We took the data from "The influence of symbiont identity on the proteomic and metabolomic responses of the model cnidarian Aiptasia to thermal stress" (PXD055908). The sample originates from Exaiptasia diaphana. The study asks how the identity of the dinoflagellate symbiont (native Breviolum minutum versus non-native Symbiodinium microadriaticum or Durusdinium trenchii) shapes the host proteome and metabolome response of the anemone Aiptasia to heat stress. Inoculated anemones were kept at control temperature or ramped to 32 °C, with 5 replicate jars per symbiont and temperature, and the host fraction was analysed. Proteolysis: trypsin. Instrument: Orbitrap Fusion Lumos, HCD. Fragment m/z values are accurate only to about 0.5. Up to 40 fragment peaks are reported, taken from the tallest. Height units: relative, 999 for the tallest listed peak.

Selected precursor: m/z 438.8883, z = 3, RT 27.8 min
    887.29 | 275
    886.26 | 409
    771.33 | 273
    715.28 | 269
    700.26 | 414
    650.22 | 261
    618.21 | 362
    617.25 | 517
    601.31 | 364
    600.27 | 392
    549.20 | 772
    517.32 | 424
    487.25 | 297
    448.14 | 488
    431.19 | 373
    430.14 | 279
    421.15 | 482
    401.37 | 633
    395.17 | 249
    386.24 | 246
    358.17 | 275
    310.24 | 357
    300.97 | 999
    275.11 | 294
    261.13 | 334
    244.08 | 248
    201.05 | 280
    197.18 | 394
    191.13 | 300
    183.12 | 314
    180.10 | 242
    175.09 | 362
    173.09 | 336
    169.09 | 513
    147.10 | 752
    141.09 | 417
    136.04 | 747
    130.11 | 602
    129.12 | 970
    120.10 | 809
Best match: IPAFDASNSHGAK [very high]
Elemental formula: C57H87N17O19
Precursor error: +5.1 ppm
Explained intensity: 41%
Bonds covered: 8 of 12
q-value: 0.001
Protein: heme oxygenase (biliverdin-producing) (A0A913XLP4)
Precursor neutral mass: 1313.643 Da
Order not shown by the fragments: P2-A3, S7-H10
Assigned peaks: y1-H2O at 129.12, imm(F) at 120.10, b11(2+) at 549.20, y1 at 147.10, y12(3+) at 401.37, y10(2+) at 517.32, y7 at 700.26, y9 at 886.26, a2 at 183.12, y3 at 275.11, y2-NH3 at 201.05, y9 13C at 887.29, y8 at 771.33, y4-NH3 at 395.17, y8(2+) at 386.24